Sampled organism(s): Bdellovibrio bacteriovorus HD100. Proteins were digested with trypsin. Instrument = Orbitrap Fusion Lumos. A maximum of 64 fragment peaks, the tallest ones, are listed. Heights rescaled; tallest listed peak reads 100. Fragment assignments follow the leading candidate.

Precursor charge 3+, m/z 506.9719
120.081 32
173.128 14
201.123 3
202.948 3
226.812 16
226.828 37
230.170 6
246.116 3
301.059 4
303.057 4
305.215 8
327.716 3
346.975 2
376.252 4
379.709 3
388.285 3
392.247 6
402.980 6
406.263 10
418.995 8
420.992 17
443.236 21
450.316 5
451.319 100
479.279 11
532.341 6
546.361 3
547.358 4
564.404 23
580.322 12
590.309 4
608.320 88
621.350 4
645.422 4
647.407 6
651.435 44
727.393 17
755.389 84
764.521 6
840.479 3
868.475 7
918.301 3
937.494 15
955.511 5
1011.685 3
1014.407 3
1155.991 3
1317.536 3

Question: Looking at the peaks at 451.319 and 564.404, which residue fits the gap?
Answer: They sit 113.085 apart, and that matches leucine or isoleucine (L/I) (residue mass 113.084).

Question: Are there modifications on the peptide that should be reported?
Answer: Yes, it has a TMTpro tag on the N-terminus and a TMTpro tag on K8.

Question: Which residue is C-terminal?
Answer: K = lysine.

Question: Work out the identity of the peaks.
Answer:
y1 +K[+304.2071]: 451.319
y2 +L: 564.404
y3 +S: 651.435
y4 +L: 764.521
b1 +[+304.2071]-S: 392.247
b2 +S: 479.279
b3 +E: 608.320
b4 +F: 755.389
b5 +L: 868.475
b6 +S: 955.511
b3-H2O: 590.309
b6-H2O: 937.494
a3: 580.322
a4: 727.393
a5: 840.479
internal LS-CO: 173.128
internal LS: 201.123
F immonium: 120.081
tag ion: 305.215

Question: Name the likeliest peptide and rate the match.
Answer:
1. [+304.2071]-SSEFLSLK[+304.2071], 99%

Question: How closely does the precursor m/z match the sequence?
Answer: The calculated m/z equals 506.9723; accordingly, the error equals -0.8 ppm.

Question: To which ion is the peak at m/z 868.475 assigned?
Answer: The m/z 868.475 peak is b5, meaning the first 5 residues (SSEFL), charge 1+.

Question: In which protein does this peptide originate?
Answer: Ribonuclease P protein component (rnpA, Q6MGL2), residues 12 to 19.